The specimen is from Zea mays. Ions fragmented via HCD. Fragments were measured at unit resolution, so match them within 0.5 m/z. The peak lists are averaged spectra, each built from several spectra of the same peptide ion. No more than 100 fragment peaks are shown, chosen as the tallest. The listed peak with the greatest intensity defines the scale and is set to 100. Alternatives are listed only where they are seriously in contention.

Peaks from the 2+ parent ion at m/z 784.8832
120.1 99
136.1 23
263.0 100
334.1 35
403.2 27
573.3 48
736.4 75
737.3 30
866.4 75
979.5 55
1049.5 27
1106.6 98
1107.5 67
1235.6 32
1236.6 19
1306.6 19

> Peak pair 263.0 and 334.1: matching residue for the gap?
The match is alanine (A): gap 71.1, residue mass 71.0.

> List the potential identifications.
FDAEGALEYGIIDR (very strong)

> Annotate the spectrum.
403.2 (y3 +IDR) | 573.3 (y5 +GI) | 736.4 (y6 +Y) | 1049.5 (y9 +ALE) | 1106.6 (y10 +G) | 1235.6 (y11 +E) | 1306.6 (y12 +A) | 263.0 (b2 +FD) | 334.1 (b3 +A) | 136.1 (Y immonium) | 737.3 (y6 isotope) | 1107.5 (y10 isotope) | 1236.6 (y11 isotope)

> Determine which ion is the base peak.
The annotation at m/z 263.0 is b2, which stands for the first 2 residues (FD), charge 1+.

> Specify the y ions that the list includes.
y3, y5, y6, y9, y10, y11 and y12.

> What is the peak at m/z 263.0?
The peak at m/z 263.0 comes from b2, that is, the first 2 residues (FD), charge 1+.